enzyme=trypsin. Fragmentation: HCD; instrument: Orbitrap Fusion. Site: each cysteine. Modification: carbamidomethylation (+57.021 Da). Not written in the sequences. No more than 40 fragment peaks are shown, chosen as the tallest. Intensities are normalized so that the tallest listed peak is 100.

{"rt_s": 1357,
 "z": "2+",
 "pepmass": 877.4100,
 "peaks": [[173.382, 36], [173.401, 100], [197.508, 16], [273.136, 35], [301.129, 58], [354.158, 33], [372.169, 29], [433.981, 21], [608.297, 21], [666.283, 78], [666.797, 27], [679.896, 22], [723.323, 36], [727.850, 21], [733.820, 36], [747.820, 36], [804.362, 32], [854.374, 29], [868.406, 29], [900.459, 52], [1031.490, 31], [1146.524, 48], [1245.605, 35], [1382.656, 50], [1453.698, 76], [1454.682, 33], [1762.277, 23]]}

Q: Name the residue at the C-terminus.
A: K (lysine).

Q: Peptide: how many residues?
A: 15 residues long.

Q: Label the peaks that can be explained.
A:
y8 900.459
y9 1031.490
y10 1146.524
y11 1245.605
y12 1382.656
y13 1453.698
b2 301.129
b3 372.169
b5 608.297
b6 723.323
b7 854.374
b12²⁺ 666.283
b13²⁺ 747.820
b14²⁺ 804.362
b3-H2O 354.158
a2 273.136
precursor-H2O²⁺ 868.406

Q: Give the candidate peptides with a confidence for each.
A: HYAHVDMPGHADYIK
Match probability: 99%
Also possible: n/a

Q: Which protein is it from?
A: Elongation factor Tu (tuf, A0A0D8FWX0), residues 77 to 91.

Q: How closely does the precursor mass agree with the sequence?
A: Using the theoretical m/z of 877.4094, one obtains an error of +0.7 ppm.

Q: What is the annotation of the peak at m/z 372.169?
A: m/z 372.169 is assigned as b3, that is, the first 3 residues (HYA), charge 1+.